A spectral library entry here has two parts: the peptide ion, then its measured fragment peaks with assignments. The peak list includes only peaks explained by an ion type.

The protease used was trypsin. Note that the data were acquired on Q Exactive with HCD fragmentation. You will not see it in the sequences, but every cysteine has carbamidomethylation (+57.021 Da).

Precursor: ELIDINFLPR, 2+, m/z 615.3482
- 987.561 | 130 y8
- 874.477 | 336 y7
- 857.450 | 18 y7-NH3
- 759.450 | 200 y6
- 646.367 | 297 y5
- 629.340 | 34 y5-NH3
- 532.323 | 141 y4
- 490.229 | 34 DINF internal
- 471.243 | 23 b4
- 453.234 | 76 b4-H2O
- 385.255 | 105 y3
- 375.202 | 41 INF internal
- 368.229 | 25 y3-NH3
- 343.161 | 42 DIN internal
- 342.201 | 26 LID internal
- 338.207 | 68 b3-H2O
- 272.171 | 291 y2
- 262.118 | 39 NF internal
- 255.145 | 124 y2-NH3
- 243.134 | 300 b2
- 234.124 | 21 NF-CO internal
- 229.118 | 179 ID internal
- 228.134 | 34 IN internal
- 225.123 | 113 b2-H2O
- 215.139 | 645 a2
- 201.123 | 125 ID-CO internal
- 175.119 | 134 y1
- 158.092 | 26 y1-NH3
- 120.081 | 100 imm. F
- 102.055 | 69 a1
- 86.097 | 1000 imm. L/I
Chance of being right: 99%

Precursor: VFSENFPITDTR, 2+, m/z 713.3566
- 1179.563 | 257 y10
- 1092.535 | 52 y9
- 963.488 | 189 y8
- 849.444 | 185 y7
- 702.377 | 876 y6
- 685.351 | 41 y6-NH3
- 605.325 | 45 y5
- 492.241 | 89 y4
- 478.193 | 73 FSEN internal
- 445.207 | 34 b4-H2O
- 427.220 | 49 PITD internal
- 391.194 | 40 y3
- 334.176 | 73 b3
- 331.124 | 140 SEN internal
- 316.165 | 81 b3-H2O
- 313.114 | 37 SEN-H2O internal
- 276.166 | 885 y2
- 262.118 | 58 NF internal
- 259.140 | 39 y2-NH3
- 247.144 | 259 b2
- 244.092 | 48 EN internal
- 235.108 | 78 FS internal
- 234.123 | 67 NF-CO internal
- 226.082 | 37 EN-H2O internal
- 219.149 | 675 a2
- 217.097 | 55 FS-H2O internal
- 217.082 | 149 SE internal
- 215.139 | 34 IT internal
- 211.144 | 63 PI internal
- 207.112 | 53 FS-CO internal
- 199.071 | 37 SE-H2O internal
- 189.087 | 66 SE-CO internal
- 183.149 | 86 PI-CO internal
- 175.119 | 169 y1
- 158.092 | 38 y1-NH3
- 120.081 | 1000 imm. F
- 102.055 | 60 imm. E
Chance of being right: 99%

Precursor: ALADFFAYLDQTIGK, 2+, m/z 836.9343
- 1302.666 | 135 y11
- 1155.602 | 246 y10
- 1008.531 | 311 y9
- 937.496 | 274 y8
- 774.433 | 241 y7
- 661.347 | 225 y6
- 546.324 | 134 y5
- 529.299 | 54 y5-NH3
- 518.262 | 53 b5
- 481.209 | 142 ADFF internal
- 418.265 | 184 y4
- 410.170 | 73 DFF internal
- 371.191 | 253 b4
- 366.182 | 126 FFA internal
- 334.139 | 231 ADF internal
- 317.217 | 168 y3
- 300.155 | 118 LAD internal
- 295.145 | 52 FF internal
- 267.148 | 116 FF-CO internal
- 263.102 | 116 DF internal
- 256.165 | 54 b3
- 244.093 | 113 DQ internal
- 235.108 | 136 AY internal
- 219.112 | 122 FA internal
- 215.139 | 59 TI internal
- 204.134 | 325 y2
- 197.128 | 149 TI-H2O internal
- 187.072 | 66 AD internal
- 186.124 | 49 y2-H2O
- 185.128 | 717 b2
- 157.133 | 701 a2
- 147.113 | 245 y1
- 136.076 | 542 imm. Y
- 130.086 | 77 y1-NH3
- 129.102 | 286 y1-H2O
- 120.081 | 1000 imm. F
Chance of being right: 99%

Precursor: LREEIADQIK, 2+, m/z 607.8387
- 1068.566 | 53 b9
- 1040.571 | 114 a9
- 955.483 | 403 b8
- 827.425 | 517 b7
- 712.397 | 151 b6
- 641.359 | 85 b5
- 528.276 | 83 b4
- 414.217 | 132 b7++
- 388.254 | 68 y3
- 371.226 | 90 y3-NH3
- 370.245 | 67 y3-H2O
- 270.193 | 58 b2
- 260.197 | 210 y2
- 253.165 | 75 b2-NH3
- 244.092 | 115 DQ internal
- 187.071 | 97 AD internal
- 159.076 | 49 AD-CO internal
- 147.113 | 684 y1
- 130.086 | 478 y1-NH3
- 129.102 | 920 y1-H2O
- 102.055 | 73 imm. E
- 101.108 | 49 imm. K
- 101.071 | 252 imm. Q
- 88.040 | 75 imm. D
- 86.097 | 1000 imm. L/I
- 84.081 | 565 imm. K-NH3
- 84.045 | 218 imm. E-H2O
Chance of being right: 90%

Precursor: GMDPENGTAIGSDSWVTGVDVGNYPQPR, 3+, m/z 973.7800
- 1401.709 | 105 y13
- 1332.533 | 56 b14
- 1314.529 | 60 b14-H2O
- 1302.645 | 439 y12
- 1201.595 | 321 y11
- 1144.576 | 129 y10
- 1126.567 | 89 y10-H2O
- 1045.507 | 680 y9
- 1028.472 | 86 y9-NH3
- 986.423 | 187 b10
- 968.412 | 57 b10-H2O
- 930.479 | 428 y8
- 913.452 | 54 y8-NH3
- 873.341 | 88 b9
- 831.410 | 1000 y7
- 814.384 | 66 y7-NH3
- 774.391 | 230 y6
- 660.346 | 272 y5
- 644.233 | 73 b6
- 570.252 | 69 PENGTA internal
- 499.216 | 52 PENGT internal
- 497.283 | 883 y4
- 480.255 | 102 y4-NH3
- 398.167 | 65 PENG internal
- 373.170 | 197 IGSD internal
- 347.119 | 56 GSDS internal
- 342.129 | 53 DPE internal
- 341.146 | 177 PEN internal
- 304.095 | 56 b3
- 274.118 | 79 SW internal
- 272.171 | 470 y2
- 272.124 | 127 GVD internal
- 258.144 | 119 IGS internal
- 255.145 | 211 y2-NH3
- 244.093 | 35 EN internal
- 242.150 | 63 AIG internal
- 240.134 | 64 IGS-H2O internal
- 230.113 | 55 GTA internal
- 227.102 | 178 PE internal
- 226.118 | 190 PQ internal
- 215.103 | 86 VD internal
- 213.087 | 60 DP internal
- 212.103 | 67 GTA-H2O internal
- 201.123 | 121 VT internal
Chance of being right: 99%

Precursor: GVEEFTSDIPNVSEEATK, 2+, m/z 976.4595
- 1537.736 | 76 y14
- 1390.666 | 193 y13
- 1289.622 | 172 y12
- 1202.591 | 102 y11
- 1087.563 | 147 y10
- 974.478 | 1000 y9
- 956.465 | 86 y9-H2O
- 877.425 | 43 y8
- 763.382 | 40 y7
- 664.313 | 234 y6
- 656.290 | 91 PNVSEE internal
- 577.282 | 92 y5
- 562.252 | 42 b5
- 534.257 | 68 a5
- 527.246 | 46 PNVSE internal
- 451.182 | 81 FTSD internal
- 448.239 | 96 y4
- 430.230 | 40 y4-H2O
- 415.181 | 83 b4
- 406.161 | 97 EEF internal
- 398.203 | 47 PNVS internal
- 388.150 | 69 EEF-H2O internal
- 387.185 | 30 a4
- 319.197 | 81 y3
- 311.171 | 113 PNV internal
- 304.114 | 71 TSD internal
- 286.140 | 158 b3
- 259.092 | 219 EE internal
- 249.123 | 68 FT internal
- 248.160 | 45 y2
- 241.081 | 102 EE-H2O internal
- 221.128 | 42 FT-CO internal
- 217.082 | 46 SE internal
- 212.103 | 123 PN internal
- 157.097 | 227 b2
- 147.113 | 120 y1
Chance of being right: 99%